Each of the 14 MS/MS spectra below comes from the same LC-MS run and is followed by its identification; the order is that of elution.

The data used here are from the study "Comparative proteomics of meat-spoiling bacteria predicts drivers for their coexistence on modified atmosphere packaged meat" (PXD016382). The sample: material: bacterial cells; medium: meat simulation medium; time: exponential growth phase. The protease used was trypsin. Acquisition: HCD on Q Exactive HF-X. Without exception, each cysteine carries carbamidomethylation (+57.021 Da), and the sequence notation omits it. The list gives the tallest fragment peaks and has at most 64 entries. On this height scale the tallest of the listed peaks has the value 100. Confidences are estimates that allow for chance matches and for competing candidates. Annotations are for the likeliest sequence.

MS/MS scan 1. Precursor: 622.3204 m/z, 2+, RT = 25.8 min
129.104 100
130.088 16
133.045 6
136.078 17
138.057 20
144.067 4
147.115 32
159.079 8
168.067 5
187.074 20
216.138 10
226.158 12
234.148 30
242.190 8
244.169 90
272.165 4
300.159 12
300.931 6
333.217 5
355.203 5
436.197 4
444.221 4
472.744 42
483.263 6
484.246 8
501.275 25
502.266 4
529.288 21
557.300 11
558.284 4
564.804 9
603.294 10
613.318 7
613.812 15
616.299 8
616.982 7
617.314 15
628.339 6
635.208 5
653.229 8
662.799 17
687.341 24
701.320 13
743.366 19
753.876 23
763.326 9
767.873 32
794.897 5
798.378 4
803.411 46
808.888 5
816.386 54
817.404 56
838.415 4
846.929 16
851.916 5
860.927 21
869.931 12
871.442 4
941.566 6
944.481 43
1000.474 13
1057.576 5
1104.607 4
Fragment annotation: y1-H2O+ at 129.104 | y1-NH3+ at 130.088 | y1+ at 147.115 | a2+ at 159.079 | b2+ at 187.074 | y2-H2O+ at 226.158 | internal-IK at 242.190 | y2+ at 244.169 | a3+ at 272.165 | b3+ at 300.159 | y3-H2O+ at 355.203 | y8++ at 472.744 | y4-H2O+ at 483.263 | y4-NH3+ at 484.246 | y4+ at 501.275 | y9++ at 529.288 | b5+ at 557.300 | y10++ at 564.804 | p-H2O++ at 613.318 | p-NH3++ at 613.812 | y5+ at 616.299 | b6+ at 628.339 | y6+ at 687.341 | b7+ at 743.366 | y7-H2O+ at 798.378 | y7+ at 816.386 | y8+ at 944.481 | b9+ at 1000.474 | y9+ at 1057.576
Candidate: DAIKEADQEPK
Conf.: secure

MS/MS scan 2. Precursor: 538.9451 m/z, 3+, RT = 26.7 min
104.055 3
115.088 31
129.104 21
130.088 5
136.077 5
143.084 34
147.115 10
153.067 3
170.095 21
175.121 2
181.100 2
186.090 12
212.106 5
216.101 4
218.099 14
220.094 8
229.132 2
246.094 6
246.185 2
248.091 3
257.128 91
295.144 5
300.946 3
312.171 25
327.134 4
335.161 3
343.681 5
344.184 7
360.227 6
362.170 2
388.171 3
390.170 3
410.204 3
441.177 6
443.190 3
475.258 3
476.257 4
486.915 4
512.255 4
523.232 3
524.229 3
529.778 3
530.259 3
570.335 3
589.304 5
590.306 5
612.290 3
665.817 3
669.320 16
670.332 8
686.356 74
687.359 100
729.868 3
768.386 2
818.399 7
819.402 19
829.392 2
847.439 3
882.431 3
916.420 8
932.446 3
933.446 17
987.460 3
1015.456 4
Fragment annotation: a2+ at 129.104 | immonium Y at 136.077 | y1+ at 175.121 | y6++ at 335.161 | y13+++ at 486.915 | b6+ at 570.335 | b12-H2O++ at 590.306 | y5+ at 612.290 | y12++ at 665.817 | y6+ at 669.320 | y13++ at 729.868 | y7+ at 768.386 | b8+ at 847.439 | y8+ at 882.431
Candidate: GVKGEVYNVGGHNER
Conf.: probable

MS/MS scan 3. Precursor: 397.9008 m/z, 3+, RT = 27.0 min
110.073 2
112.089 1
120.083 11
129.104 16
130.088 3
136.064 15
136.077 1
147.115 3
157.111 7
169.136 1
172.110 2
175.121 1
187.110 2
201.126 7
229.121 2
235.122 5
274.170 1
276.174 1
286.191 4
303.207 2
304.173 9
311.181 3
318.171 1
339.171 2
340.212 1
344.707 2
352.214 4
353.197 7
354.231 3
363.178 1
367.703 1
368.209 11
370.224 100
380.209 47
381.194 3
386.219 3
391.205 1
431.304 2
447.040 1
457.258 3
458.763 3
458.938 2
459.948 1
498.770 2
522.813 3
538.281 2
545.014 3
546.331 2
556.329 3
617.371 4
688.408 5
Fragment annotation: immonium F at 120.083 | y1-H2O+ at 129.104 | y1-NH3+ at 130.088 | y1+ at 147.115 | b2+ at 276.174 | y3+ at 303.207 | y7++ at 344.707 | b3+ at 391.205 | y4+ at 431.304 | y9++ at 458.763 | y10++ at 522.813 | y5+ at 546.331 | y6+ at 617.371 | y7+ at 688.408
Candidate: FKDIAADKGVK
Conf.: probable

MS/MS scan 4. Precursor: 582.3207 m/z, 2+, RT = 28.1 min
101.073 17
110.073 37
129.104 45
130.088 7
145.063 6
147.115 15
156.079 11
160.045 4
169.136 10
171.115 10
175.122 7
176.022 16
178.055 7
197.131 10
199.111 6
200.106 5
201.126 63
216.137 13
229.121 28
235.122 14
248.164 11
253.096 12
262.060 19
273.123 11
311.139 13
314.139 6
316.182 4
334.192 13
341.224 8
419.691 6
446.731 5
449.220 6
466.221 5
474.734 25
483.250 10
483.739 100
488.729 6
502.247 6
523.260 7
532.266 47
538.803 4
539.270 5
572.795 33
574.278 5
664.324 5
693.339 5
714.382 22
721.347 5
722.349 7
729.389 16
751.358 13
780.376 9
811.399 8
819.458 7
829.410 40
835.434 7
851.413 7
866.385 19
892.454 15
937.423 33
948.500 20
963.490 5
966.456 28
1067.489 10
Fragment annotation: y1-H2O+ at 129.104 | y1-NH3+ at 130.088 | y1+ at 147.115 | b2-NH3+ at 199.111 | b2+ at 216.137 | y2+ at 248.164 | y9++ at 538.803 | y7+ at 819.458 | y8+ at 948.500
Candidate: SKEEDTIITK
Conf.: probable
Apparently also in the isolation window: DLADSSEEATK [z=2] - b2+ at 229.121 | y6+ at 664.324 | y7+ at 751.358 | y8+ at 866.385 | y9+ at 937.423

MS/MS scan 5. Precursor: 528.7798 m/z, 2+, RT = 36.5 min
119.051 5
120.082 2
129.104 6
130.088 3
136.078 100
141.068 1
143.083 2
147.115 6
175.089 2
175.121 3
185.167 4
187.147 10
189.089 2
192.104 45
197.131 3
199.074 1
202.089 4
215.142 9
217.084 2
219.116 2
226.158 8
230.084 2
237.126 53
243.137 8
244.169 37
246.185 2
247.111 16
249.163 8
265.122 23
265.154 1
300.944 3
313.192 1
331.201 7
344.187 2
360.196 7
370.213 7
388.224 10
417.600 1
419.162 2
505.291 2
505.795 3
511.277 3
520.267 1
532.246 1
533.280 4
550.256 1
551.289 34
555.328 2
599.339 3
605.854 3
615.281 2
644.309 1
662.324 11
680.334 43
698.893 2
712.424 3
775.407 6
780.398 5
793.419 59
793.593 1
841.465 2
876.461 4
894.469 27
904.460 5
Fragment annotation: y1-NH3+ at 130.088 | immonium Y at 136.078 | y1+ at 147.115 | y4-H2O++ at 243.137 | y2+ at 246.185 | a2+ at 249.163 | p-NH3++ at 520.267 | y6+ at 780.398 | y7-NH3+ at 876.461
Candidate: YLNYEQVK
Conf.: probable

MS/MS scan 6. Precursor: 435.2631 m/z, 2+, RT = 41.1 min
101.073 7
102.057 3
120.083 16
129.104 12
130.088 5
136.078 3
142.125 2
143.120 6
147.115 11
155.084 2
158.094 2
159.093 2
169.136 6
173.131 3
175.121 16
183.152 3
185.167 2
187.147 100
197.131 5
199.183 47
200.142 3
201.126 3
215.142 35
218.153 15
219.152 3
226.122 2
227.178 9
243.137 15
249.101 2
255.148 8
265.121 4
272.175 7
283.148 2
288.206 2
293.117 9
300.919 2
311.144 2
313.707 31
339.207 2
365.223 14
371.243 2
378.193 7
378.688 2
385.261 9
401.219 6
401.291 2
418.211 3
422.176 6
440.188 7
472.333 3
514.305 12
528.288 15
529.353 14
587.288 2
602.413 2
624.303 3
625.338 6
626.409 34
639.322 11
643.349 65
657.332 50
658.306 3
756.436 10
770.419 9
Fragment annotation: immonium E at 102.057 | y1-NH3+ at 158.094 | y1+ at 175.121 | a2+ at 199.183 | b2+ at 227.178 | y2-NH3+ at 255.148 | y2+ at 272.175 | y3+ at 385.261 | y4+ at 514.305 | y5-H2O+ at 625.338 | y5+ at 643.349 | y6+ at 756.436
Candidate: LIEELPR
Conf.: secure
Apparently also in the isolation window: TLEYFAK [z=2] - y1+ at 147.115 | b2+ at 215.142 | y2+ at 218.153 | y3+ at 365.223 | y4+ at 528.288 | y5+ at 657.332 | y6+ at 770.419

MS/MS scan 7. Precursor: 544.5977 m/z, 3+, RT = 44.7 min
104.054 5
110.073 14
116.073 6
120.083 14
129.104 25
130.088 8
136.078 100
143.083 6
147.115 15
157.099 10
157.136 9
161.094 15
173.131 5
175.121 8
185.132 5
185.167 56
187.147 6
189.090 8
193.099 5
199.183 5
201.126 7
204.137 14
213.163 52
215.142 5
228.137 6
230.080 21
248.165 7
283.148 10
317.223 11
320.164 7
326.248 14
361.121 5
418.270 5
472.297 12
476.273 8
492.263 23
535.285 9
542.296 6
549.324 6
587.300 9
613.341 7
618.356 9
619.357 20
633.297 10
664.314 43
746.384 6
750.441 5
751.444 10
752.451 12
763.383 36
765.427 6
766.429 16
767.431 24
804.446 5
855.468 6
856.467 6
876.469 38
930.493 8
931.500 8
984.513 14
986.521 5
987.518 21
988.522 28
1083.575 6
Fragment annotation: immonium M at 104.054 | immonium H at 110.073 | y2-NH3++ at 116.073 | y1-H2O+ at 129.104 | y1-NH3+ at 130.088 | y1+ at 147.115 | a2+ at 161.094 | b2+ at 189.090 | y2+ at 248.165 | y4+ at 476.273 | y9++ at 542.296 | y5+ at 613.341 | y7+ at 855.468 | y7+ isotope at 856.467 | y8+ at 984.513 | y9+ at 1083.575
Candidate: TSDNMVEEIHEVTK
Conf.: probable

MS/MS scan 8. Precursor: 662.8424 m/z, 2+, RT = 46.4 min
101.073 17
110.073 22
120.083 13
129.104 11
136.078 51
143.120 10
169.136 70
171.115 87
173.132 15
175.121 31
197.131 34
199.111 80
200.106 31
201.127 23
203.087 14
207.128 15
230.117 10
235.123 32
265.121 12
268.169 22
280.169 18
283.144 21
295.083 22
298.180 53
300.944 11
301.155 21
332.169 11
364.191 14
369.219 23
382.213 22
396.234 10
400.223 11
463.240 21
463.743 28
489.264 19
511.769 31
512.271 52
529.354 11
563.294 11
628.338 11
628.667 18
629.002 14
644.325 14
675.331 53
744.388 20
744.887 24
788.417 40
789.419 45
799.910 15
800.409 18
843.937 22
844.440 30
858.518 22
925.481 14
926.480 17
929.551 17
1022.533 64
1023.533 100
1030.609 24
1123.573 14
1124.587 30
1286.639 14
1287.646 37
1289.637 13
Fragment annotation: y1+ at 175.121 | b2+ at 295.083 | y5+ at 529.354 | y8+ at 858.518 | y9+ at 929.551 | y10+ at 1030.609
Candidate: M[Oxidation]M[Oxidation]TASEIVALAR
Conf.: probable
Apparently also in the isolation window: TPVAQTVYTPHLGEWQR [z=3] - b2+ at 199.111 | b3+ at 298.180 | b4+ at 369.219 | y3+ at 489.264 | y5+ at 675.331 | y6+ at 788.417 | y7+ at 925.481 | y8+ at 1022.533

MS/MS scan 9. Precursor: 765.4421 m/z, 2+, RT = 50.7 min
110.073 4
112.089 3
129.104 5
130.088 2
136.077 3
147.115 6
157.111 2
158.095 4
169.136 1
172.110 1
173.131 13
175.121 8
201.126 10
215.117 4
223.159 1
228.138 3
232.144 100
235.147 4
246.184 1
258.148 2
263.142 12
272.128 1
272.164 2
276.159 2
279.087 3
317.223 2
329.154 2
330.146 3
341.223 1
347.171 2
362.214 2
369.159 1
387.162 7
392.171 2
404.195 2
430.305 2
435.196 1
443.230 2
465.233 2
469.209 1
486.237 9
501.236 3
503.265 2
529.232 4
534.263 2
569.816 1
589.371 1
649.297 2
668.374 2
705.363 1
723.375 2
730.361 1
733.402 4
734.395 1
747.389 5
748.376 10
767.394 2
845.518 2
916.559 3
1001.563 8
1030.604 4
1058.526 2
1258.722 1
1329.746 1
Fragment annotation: y1-H2O+ at 129.104 | y1-NH3+ at 130.088 | y1+ at 147.115 | y2+ at 246.184 | a3+ at 272.164 | y3+ at 317.223 | y4+ at 430.305 | y8+ at 845.518 | y9+ at 916.559 | y10+ at 1030.604
Candidate: GIESLNANTTVLAVK
Conf.: probable

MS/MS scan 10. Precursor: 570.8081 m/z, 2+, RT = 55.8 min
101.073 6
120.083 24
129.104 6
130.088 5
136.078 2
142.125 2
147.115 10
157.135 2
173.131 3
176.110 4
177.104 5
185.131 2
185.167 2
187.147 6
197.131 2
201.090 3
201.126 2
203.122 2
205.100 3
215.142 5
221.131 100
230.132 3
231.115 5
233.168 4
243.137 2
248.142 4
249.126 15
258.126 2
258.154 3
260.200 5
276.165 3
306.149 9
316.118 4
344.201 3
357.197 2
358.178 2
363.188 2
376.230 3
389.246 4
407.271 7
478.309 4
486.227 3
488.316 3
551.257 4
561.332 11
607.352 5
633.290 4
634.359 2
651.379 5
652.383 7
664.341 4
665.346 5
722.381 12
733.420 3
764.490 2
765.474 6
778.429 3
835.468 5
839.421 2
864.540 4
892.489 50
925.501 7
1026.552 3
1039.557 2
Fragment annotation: immonium F at 120.083 | y1-H2O+ at 129.104 | y1-NH3+ at 130.088 | y1+ at 147.115 | internal-FG-CO at 177.104 | internal-EA at 201.090 | internal-FG at 205.100 | a2+ at 221.131 | b2-H2O+ at 231.115 | b2+ at 249.126 | y2+ at 260.200 | b3+ at 306.149 | internal-DEA at 316.118 | y3+ at 407.271 | y4+ at 478.309 | y5+ at 607.352 | y6+ at 722.381 | y7+ at 835.468 | y8+ at 892.489 | y9+ at 1039.557
Candidate: TFGLDEAFLK
Conf.: secure

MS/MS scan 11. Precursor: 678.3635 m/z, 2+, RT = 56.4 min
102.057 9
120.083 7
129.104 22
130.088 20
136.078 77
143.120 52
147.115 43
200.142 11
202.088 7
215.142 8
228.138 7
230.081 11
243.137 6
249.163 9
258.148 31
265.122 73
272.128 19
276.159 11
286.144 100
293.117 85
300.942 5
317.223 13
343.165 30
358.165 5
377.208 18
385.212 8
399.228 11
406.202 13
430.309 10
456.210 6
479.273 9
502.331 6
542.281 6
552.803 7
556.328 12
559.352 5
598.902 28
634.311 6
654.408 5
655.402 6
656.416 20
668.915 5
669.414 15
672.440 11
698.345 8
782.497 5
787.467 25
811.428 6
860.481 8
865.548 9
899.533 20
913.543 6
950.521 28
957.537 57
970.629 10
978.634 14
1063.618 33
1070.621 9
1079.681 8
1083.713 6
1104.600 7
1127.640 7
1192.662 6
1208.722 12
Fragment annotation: immonium E at 102.057 | y1-H2O+ at 129.104 | y1-NH3+ at 130.088 | immonium Y at 136.078 | y1+ at 147.115 | a2+ at 265.122 | b2+ at 293.117 | y3+ at 317.223 | internal-DLE at 358.165 | b3+ at 406.202 | y4+ at 430.309 | y5+ at 559.352 | y6+ at 672.440 | y7+ at 787.467 | y9+ at 1063.618 | y10+ at 1192.662
Candidate: YELYDLEIAVK
Conf.: probable
Apparently also in the isolation window: NIDVMLLGPQVR [z=2] - b2+ at 228.138 | b3+ at 343.165 | y5+ at 556.328 | y6+ at 669.414 | y7+ at 782.497 | y8+ at 913.543 | y10+ at 1127.640

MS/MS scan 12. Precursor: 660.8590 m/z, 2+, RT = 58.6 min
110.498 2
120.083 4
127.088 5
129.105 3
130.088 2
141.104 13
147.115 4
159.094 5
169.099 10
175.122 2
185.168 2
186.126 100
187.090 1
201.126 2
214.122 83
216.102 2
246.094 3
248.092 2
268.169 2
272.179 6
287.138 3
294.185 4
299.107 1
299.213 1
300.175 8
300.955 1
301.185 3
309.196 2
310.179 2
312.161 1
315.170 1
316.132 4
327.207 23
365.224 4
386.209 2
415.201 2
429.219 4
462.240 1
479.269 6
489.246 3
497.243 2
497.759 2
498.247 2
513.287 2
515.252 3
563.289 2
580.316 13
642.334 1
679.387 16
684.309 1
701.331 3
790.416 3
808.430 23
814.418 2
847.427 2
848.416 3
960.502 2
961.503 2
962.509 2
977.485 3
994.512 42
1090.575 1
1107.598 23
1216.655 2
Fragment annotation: immonium F at 120.083 | y1-H2O+ at 129.105 | y1-NH3+ at 130.088 | y1+ at 147.115 | immonium W at 159.094 | a2+ at 186.126 | internal-VT at 201.126 | b2+ at 214.122 | internal-TN at 216.102 | internal-IW-CO at 272.179 | internal-TNA at 287.138 | y2+ at 294.185 | a3+ at 299.213 | internal-IW at 300.175 | b3-H2O+ at 309.196 | b3-NH3+ at 310.179 | internal-VTN at 315.170 | internal-WE at 316.132 | b3+ at 327.207 | y3+ at 365.224 | internal-VTNA at 386.209 | internal-WEV at 415.201 | internal-IWE at 429.219 | y4-NH3+ at 462.240 | y4+ at 479.269 | y8-NH3++ at 489.246 | y8++ at 497.759 | b4+ at 513.287 | y5-NH3+ at 563.289 | y5+ at 580.316 | b5+ at 642.334 | y6+ at 679.387 | y7-H2O+ at 790.416 | y7+ at 808.430 | y8-NH3+ at 977.485 | y8+ at 994.512 | y9-NH3+ at 1090.575 | y9+ at 1107.598
Candidate: NVIWEVTNAFK
Conf.: secure

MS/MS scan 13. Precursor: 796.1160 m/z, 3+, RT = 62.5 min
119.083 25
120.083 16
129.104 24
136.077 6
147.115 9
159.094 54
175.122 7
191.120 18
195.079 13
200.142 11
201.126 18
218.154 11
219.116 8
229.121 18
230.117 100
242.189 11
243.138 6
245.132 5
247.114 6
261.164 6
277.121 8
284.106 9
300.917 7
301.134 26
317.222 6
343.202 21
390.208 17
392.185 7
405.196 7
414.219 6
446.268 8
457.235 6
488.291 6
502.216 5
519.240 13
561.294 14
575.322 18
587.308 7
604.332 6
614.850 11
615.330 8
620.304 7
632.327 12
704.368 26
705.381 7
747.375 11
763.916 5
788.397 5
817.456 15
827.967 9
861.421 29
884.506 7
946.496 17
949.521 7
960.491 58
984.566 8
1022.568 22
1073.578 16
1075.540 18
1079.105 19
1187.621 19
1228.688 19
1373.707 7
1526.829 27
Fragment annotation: immonium F at 120.083 | y1+ at 175.122 | b2+ at 230.117 | b3+ at 343.202 | internal-IFE at 390.208 | y4+ at 488.291 | y5+ at 575.322 | y6+ at 704.368 | y13++ at 763.916 | y7+ at 817.456 | y14++ at 827.967 | y15++ at 884.506 | y8+ at 946.496 | y17++ at 1022.568 | y9+ at 1075.540 | y18++ at 1079.105 | y13+ at 1526.829
Candidate: TQIFELKPLQIEEIESALER
Conf.: probable
Apparently also in the isolation window: AFWNIVNWDEVAK [z=2] - y1+ at 147.115 | y2+ at 218.154 | b2+ at 219.116 | y3+ at 317.222 | b3+ at 405.196 | y4+ at 446.268 | b4+ at 519.240 | y5+ at 561.294 | b5+ at 632.327 | y6+ at 747.375 | y7+ at 861.421 | y8+ at 960.491 | y9+ at 1073.578 | y10+ at 1187.621 | y11+ at 1373.707

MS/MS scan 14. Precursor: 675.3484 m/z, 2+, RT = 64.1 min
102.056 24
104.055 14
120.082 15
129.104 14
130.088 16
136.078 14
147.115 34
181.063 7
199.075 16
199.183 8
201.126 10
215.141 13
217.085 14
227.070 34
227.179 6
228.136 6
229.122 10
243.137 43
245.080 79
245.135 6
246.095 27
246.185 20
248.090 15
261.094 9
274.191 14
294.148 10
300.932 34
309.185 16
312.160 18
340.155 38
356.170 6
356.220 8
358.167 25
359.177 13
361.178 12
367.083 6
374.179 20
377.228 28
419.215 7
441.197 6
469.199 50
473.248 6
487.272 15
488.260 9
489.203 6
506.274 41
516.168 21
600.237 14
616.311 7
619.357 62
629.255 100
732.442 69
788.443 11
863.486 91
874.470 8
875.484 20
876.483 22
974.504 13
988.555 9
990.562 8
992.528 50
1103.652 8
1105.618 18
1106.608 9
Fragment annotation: a1+ at 102.056 | immonium M at 104.055 | y1-H2O+ at 129.104 | y1-NH3+ at 130.088 | y1+ at 147.115 | internal-LL-CO at 199.183 | internal-DL-CO at 201.126 | internal-LE-CO at 215.141 | a2+ at 217.085 | b2-H2O+ at 227.070 | internal-LL at 227.179 | internal-DL at 229.122 | internal-LE at 243.137 | b2+ at 245.080 | internal-ML at 245.135 | y2+ at 246.185 | internal-EM at 261.094 | b3-H2O+ at 340.155 | internal-LEM-H2O at 356.170 | b3+ at 358.167 | internal-LEM at 374.179 | y3+ at 377.228 | b4-H2O+ at 469.199 | internal-LEMV at 473.248 | y4-H2O+ at 488.260 | y4+ at 506.274 | b5-H2O+ at 600.237 | y5+ at 619.357 | y6+ at 732.442 | y7+ at 863.486 | y8+ at 992.528 | y9+ at 1105.618
Candidate: EDLEMLLEMVK
Conf.: secure